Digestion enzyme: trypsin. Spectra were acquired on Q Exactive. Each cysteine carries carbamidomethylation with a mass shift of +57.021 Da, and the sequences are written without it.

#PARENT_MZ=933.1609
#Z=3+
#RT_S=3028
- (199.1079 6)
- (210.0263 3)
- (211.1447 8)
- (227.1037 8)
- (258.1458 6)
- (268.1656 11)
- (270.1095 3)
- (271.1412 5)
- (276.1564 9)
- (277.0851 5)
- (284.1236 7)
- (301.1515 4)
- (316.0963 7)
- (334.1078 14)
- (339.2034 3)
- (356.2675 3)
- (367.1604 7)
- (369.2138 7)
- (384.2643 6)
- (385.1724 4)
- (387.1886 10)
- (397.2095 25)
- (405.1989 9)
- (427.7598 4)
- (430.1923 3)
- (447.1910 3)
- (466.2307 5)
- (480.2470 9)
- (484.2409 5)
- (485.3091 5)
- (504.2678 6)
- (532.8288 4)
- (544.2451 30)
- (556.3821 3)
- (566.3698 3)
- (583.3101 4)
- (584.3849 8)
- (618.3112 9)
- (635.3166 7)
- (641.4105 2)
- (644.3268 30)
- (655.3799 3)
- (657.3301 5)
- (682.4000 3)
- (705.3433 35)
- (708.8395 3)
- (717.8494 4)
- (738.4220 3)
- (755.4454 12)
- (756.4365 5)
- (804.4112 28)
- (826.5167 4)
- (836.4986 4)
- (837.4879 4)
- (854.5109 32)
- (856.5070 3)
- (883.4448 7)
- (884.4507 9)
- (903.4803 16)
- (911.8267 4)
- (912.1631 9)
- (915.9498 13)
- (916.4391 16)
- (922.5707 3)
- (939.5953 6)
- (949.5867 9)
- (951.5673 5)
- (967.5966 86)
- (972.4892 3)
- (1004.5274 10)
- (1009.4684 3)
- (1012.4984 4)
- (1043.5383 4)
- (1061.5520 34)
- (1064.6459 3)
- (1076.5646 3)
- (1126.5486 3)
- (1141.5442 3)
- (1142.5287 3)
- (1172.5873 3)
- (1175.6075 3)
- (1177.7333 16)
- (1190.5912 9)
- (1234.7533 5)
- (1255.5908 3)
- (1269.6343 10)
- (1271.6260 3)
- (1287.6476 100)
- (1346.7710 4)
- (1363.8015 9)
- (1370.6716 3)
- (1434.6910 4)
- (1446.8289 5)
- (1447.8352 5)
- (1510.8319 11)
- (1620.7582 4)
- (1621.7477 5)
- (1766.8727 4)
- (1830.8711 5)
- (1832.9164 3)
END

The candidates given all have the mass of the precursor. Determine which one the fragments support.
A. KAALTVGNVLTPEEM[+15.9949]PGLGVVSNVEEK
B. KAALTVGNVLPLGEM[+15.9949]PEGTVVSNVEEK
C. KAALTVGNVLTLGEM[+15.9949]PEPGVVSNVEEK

Answer: B

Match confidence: 99%
Ion assignments: int. PE-CO = 199.1079; int. LP = 211.1447; int. PE = 227.1037; y2-H2O = 258.1458; int. PLG = 268.1656; int. VGN = 271.1412; y2 = 276.1564; int. EM[+15.9949] = 277.0851; int. PEG = 284.1236; int. VSN = 301.1515; int. GEM[+15.9949]-H2O = 316.0963; int. GEM[+15.9949] = 334.1078; a4 = 356.2675; b4 = 384.2643; int. PEGT = 385.1724; y3-H2O = 387.1886; int. PLGE = 397.2095; y3 = 405.1989; b9(2+) = 427.7598; int. SNVE = 430.1923; int. LGEM[+15.9949] = 447.1910; int. PEGTV = 484.2409; b5 = 485.3091; y4 = 504.2678; b11(2+) = 532.8288; int. PLGEM[+15.9949] = 544.2451; b6-H2O = 566.3698; int. PEGTVV = 583.3101; y5 = 618.3112; y12-H2O(2+) = 635.3166; y12(2+) = 644.3268; b14(2+) = 682.4000; y6 = 705.3433; y13-H2O(2+) = 708.8395; y13(2+) = 717.8494; b8-NH3 = 738.4220; b8 = 755.4454; y7 = 804.4112; a9 = 826.5167; b9-H2O = 836.4986; b9-NH3 = 837.4879; b9 = 854.5109; y8 = 903.4803; precursor-CH4SO(3+) = 911.8267; precursor-CH4SO(3+) 13C = 912.1631; y17(2+) = 915.9498; a10 = 939.5953; b10-H2O = 949.5867; b10 = 967.5966; y18(2+) = 972.4892; y9 = 1004.5274; y10-H2O = 1043.5383; y10 = 1061.5520; b11 = 1064.6459; y11-H2O = 1172.5873; b12 = 1177.7333; y11 = 1190.5912; b13 = 1234.7533; y12-H2O = 1269.6343; y12 = 1287.6476; b14-NH3 = 1346.7710; b14 = 1363.8015; y13 = 1434.6910; b15-CH4SO = 1446.8289; b15-CH4SO 13C = 1447.8352; b15 = 1510.8319; y15 = 1620.7582; y15 13C = 1621.7477; y17 = 1830.8711